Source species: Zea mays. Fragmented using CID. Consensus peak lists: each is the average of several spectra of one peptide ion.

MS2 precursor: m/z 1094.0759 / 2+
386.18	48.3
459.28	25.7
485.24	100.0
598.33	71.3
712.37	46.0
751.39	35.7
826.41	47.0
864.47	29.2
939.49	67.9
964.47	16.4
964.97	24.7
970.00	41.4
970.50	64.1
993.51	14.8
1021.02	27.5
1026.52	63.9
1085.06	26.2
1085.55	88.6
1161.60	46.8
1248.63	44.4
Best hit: FTHVLNNLSPAELYEQAIK, almost certain
Mods: none | Theoretical neutral mass: 2186.1372 Da | Bonds covered: 14 of 18 | Protein's organism: Zea mays | Order not shown by the fragments: F1-T2, P10-A11, Y14-E15, Q16-A17
Peak labels:
- b(4), 485.24
- parent-NH3²⁺, 1085.55
- b(5), 598.33
- b(8), 939.49
- y(17)²⁺ 13C, 970.50
- b(9), 1026.52
- b(3), 386.18
- b(7), 826.41
- y(10), 1161.60
- b(6), 712.37
- y(11), 1248.63
- y(17)²⁺, 970.00
- y(6), 751.39
- y(7), 864.47
- b(18)²⁺, 1021.02
- parent-H2O²⁺, 1085.06
- y(4), 459.28
- b(17)²⁺ 13C, 964.97
- b(17)²⁺, 964.47
- y(8), 993.51